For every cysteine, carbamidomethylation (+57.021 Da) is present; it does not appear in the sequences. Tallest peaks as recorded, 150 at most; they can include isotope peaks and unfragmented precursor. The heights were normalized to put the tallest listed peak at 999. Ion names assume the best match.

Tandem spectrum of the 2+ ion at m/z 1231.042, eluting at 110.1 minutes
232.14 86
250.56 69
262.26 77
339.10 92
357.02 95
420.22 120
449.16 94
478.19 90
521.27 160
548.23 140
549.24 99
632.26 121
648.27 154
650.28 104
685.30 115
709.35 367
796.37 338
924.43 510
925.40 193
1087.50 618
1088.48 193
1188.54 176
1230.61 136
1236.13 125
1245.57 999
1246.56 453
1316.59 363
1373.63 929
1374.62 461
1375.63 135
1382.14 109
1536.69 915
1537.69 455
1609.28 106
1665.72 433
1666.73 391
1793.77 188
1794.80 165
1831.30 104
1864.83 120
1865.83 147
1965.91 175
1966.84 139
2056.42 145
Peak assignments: 232.14 [y2], 420.22 [y4], 478.19 [b5-H2O], 521.27 [y5], 650.28 [b7-H2O], 709.35 [y7], 796.37 [y8], 924.43 [y10], 925.40 [b9], 1087.50 [y11], 1188.54 [y12], 1245.57 [y13], 1316.59 [y14], 1373.63 [y15], 1536.69 [y16], 1537.69 [y16 isotope], 1665.72 [b17], 1666.73 [b17 isotope], 1793.77 [y18], 1864.83 [y19], 1865.83 [y19 isotope], 1965.91 [y20]
Likeliest peptide: GTSSYTAQEYGAGTYGASSTTSTGR
Certainty: very high, 99%
PTMs: none
Molecular formula: C101H153N29O43
Monoisotopic mass: 2460.0677 Da
Explained intensity: 70%
Protein match: Probable ATP-dependent RNA helicase DDX17 (DDX17, Q92841)
Location: 646-670
Measured neutral mass: 2460.069 Da

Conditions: The origin of the sample is Homo sapiens. Recorded for this sample: material: cell lysate tryptic digest; method: 1D RP UHPLC-MS/MS, 600 min gradient. The method of fragmentation was HCD.